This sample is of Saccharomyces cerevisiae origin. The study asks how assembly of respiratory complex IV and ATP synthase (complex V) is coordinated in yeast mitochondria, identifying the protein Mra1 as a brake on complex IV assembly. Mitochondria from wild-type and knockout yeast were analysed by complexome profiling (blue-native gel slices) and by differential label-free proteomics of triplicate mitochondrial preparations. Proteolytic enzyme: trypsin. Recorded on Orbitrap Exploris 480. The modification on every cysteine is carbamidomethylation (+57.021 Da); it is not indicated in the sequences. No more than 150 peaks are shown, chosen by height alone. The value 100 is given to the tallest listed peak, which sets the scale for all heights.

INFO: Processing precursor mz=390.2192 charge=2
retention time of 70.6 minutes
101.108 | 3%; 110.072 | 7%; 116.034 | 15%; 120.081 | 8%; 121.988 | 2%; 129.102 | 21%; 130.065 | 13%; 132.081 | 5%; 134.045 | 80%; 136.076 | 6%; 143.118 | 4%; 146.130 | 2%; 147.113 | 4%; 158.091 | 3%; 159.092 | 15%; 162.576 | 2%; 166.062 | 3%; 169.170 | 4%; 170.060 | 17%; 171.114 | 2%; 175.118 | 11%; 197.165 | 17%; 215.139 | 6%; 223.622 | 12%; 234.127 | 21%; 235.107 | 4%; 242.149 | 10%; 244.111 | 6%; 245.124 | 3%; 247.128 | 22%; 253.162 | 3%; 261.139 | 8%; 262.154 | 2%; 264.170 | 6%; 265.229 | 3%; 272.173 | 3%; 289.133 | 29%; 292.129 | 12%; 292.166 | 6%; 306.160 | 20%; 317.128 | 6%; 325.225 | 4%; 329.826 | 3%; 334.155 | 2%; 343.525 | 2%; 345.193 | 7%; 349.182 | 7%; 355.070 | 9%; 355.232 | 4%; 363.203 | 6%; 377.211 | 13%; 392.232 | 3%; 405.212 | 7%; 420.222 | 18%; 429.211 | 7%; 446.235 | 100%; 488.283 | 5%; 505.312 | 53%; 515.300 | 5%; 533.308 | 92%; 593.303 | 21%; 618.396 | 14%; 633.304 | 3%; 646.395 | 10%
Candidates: {"KYAGILD": "95%"}
PTMs: none; Formula: C36H58N8O11; Theoretical neutral mass: 778.4225 Da; Mass error: +1.7 ppm; Matched intensity: 46%; Bond coverage: 5 of 6; Organism: Saccharomyces cerevisiae; Neutral mass: 778.424 Da; Residues the ladder does not order: K1-Y2
Peak labels: y1 134.045; y2 247.128; b2 292.166; b3 363.203; b4 420.222; b5 533.308; b6 646.395; y1-H2O 116.034; b3-H2O 345.193; b5-H2O 515.300; a1 101.108; a2 264.170; a4 392.232; a5 505.312; a6 618.396; int(AGI) 242.149; int(YAG) 292.129; int(AGIL) 355.232; int(YAGI) 405.212; immonium Y 136.076